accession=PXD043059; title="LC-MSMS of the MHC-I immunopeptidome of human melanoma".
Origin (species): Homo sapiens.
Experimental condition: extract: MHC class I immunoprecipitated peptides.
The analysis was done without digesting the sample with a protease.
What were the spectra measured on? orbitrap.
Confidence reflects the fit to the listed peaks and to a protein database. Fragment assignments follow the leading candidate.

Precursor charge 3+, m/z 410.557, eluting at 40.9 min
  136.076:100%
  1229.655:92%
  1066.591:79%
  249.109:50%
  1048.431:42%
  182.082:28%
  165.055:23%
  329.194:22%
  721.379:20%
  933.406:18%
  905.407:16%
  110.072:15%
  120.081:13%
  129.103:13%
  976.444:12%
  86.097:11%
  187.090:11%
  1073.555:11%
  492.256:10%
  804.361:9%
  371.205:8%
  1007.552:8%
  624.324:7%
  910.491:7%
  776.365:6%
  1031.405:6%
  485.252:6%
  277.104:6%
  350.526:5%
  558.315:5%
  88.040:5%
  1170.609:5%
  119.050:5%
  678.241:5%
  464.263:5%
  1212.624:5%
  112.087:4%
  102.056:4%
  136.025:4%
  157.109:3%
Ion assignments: 136.08 imm Y | 1229.66 parent | 182.08 y(1) | 329.19 b(3) | 721.38 y(5)-NH3 | 120.08 imm F | 1073.56 y(8) | 492.26 b(4) | 624.32 y(4)-NH3 | 485.25 y(3) | 464.26 a(4) | 112.09 imm R-NH3
Putative IDs:
* RTAYPRFRY, 99%
Molecular formula: C57H84N18O13
Calculated mass: 1228.6465 Da
Backbone bonds with an ion: 5 of 8
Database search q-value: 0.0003
Order not shown by the fragments: T2-A3, P5-R6, F7-R8